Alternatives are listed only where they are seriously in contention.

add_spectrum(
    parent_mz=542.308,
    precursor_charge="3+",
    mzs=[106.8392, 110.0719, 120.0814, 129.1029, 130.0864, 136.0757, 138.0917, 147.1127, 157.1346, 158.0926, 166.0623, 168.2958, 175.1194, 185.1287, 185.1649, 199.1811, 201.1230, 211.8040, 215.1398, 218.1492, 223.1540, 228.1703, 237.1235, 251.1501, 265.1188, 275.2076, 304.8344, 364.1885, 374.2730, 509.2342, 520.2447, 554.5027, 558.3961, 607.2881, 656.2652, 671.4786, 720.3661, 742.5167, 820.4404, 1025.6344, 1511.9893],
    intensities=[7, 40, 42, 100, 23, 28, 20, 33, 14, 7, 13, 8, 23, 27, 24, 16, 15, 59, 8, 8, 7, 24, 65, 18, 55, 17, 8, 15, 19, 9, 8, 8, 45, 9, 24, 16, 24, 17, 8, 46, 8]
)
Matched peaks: 110.0719 [imm. H], 129.1029 [y1-H2O], 130.0864 [y1-NH3], 147.1127 [y1], 223.1540 [a2], 251.1501 [b2], 275.2076 [y2], 374.2730 [y3], 509.2342 [b4], 558.3961 [y5], 656.2652 [b5], 671.4786 [y6], 742.5167 [y7]
Best candidate: IHEEM[Oxidation]INALAIVKK
Est. probability: 0.99
Close rivals: nothing close
PTMs: oxidation on M5; Calculated monoisotopic mass: 1623.9018 Da; Matched intensity: 38%; Bond coverage: 9 of 13; Source protein: Aspartate ammonia-lyase (ansB, P26899); Location: 44-57; Protein's organism: Bacillus subtilis; Measured neutral mass: 1623.902 Da; Order taken from the database: I1-H2, I6-N7, A10-I11

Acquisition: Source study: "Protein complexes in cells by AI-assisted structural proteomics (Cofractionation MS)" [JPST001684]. Taxon: Bacillus subtilis subsp. subtilis str. 168. Protein cleavage by trypsin. Analysis was carried out on Q Exactive.